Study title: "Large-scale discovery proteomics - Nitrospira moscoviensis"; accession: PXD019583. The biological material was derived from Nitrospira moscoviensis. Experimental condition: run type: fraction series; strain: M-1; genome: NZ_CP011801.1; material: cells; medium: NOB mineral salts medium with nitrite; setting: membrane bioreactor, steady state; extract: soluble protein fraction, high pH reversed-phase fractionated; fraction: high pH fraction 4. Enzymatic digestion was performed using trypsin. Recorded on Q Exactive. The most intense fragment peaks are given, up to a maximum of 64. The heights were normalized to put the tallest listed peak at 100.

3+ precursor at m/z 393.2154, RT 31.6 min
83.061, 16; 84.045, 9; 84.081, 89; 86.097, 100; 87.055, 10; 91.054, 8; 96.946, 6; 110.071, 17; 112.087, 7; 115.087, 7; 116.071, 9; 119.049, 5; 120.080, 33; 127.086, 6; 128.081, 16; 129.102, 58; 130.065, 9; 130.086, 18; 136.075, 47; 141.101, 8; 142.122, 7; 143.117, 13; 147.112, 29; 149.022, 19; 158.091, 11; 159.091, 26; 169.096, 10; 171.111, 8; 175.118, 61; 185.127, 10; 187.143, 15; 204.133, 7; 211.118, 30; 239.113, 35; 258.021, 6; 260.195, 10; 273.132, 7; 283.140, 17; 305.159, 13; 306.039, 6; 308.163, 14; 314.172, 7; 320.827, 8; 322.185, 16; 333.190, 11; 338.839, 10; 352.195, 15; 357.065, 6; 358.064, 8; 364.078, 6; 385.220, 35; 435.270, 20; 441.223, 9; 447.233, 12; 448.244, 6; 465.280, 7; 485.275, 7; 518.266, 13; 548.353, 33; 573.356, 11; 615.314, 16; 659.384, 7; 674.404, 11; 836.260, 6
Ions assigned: 147.11: y1 +K; 333.19: y2 +W; 447.23: y3 +N; 518.27: y4 +A; 615.31: y5 +P; 308.16: y5++; 129.10: y1-H2O; 130.09: y1-NH3; 84.08: K-NH3 immonium; 87.06: N immonium; 136.08: Y immonium; 159.09: W immonium
Proposed peptides:
1. YKVATPANWK | 0.99
Modified residues: none
Molecular formula: C56H84N14O14
Mass error: -4.0 ppm
Share of listed intensity explained: 31%
Protein match: Peroxiredoxin (bcp3, A0A0K2GCR5)
Protein positions: 163-172
Protein's organism: Nitrospira moscoviensis
Neutral mass: 1176.624 Da